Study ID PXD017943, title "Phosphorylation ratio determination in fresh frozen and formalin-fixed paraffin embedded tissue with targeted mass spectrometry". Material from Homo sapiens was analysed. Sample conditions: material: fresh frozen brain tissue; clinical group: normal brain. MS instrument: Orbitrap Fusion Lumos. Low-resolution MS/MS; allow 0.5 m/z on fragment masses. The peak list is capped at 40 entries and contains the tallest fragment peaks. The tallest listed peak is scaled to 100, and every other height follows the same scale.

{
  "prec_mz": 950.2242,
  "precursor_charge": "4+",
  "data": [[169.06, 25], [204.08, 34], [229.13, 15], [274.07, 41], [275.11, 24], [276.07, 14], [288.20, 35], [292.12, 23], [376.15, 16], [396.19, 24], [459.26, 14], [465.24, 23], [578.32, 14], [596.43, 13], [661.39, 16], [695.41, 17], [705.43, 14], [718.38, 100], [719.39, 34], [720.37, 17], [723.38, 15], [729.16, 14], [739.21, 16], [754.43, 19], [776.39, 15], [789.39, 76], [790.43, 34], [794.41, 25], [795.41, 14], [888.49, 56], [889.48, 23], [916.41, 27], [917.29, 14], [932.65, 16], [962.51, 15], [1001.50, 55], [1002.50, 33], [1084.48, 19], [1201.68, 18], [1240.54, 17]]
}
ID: none found